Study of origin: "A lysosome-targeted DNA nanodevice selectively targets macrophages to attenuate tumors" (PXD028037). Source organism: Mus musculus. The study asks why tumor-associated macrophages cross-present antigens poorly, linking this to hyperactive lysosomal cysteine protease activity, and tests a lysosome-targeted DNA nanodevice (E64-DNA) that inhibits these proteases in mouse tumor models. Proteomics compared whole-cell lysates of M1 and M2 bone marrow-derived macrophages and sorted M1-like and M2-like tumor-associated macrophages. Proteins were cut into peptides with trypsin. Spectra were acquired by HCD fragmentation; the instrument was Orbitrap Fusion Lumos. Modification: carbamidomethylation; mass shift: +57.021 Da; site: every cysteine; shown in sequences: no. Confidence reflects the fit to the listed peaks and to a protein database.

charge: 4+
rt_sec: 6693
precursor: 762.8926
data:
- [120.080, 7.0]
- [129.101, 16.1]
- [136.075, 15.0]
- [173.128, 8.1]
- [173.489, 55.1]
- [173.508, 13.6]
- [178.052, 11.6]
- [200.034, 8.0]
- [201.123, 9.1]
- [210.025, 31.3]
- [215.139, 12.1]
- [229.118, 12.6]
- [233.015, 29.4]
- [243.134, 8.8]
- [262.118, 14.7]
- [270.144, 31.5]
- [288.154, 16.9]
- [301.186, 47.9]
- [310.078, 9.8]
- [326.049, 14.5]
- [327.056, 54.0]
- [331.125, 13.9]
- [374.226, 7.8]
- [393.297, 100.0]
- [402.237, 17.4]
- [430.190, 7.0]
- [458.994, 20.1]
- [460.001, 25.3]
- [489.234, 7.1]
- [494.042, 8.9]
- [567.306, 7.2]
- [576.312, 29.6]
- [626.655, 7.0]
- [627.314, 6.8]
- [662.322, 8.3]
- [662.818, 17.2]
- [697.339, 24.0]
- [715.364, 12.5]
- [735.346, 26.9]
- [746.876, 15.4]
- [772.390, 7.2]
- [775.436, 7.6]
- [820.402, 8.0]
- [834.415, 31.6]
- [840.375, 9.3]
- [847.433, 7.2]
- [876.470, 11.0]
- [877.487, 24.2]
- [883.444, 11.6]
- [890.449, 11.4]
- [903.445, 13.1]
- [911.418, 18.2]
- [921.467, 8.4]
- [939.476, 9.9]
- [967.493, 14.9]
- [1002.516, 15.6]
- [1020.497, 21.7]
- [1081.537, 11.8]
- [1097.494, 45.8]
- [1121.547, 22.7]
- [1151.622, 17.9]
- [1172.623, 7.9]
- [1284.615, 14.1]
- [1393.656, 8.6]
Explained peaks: 129.101 [y(1)-H2O], 270.144 [b(3)-H2O], 288.154 [b(3)], 301.186 [y(3)], 402.237 [y(4)], 697.339 [y(13) 2+], 746.876 [y(14) 2+], 877.487 [y(8)], 883.444 [y(26) 3+], 890.449 [y(17) 2+], 903.445 [b(9)], 967.493 [y(19) 2+], 1002.516 [b(10)], 1121.547 [y(10)], 1172.623 [b(12)], 1393.656 [y(13)]
Possible sequences: {"SSLLGDSKDVLGPSTVVANSDEPQHLTPGK": "90%"}
Error: +0.1 ppm | Matched intensity: 26% | Backbone bonds with an ion: 13 of 29 | From protein: Oxysterol-binding protein-related protein 8 (Osbpl8, B9EJ86) | Residues: 13-42 | Stretches of unproven order: S1-L3, G5-D9, S14-V16, A18-S20, D21-E22, P23-L26, P28-K30
Probable co-eluting peptide: DSAGVWACCPYLK, 2+, precursor 763.84. Ions: 331.125 [b(4)], 430.190 [b(5)], 840.375 [y(6)], 911.418 [y(7)], 1097.494 [y(8)]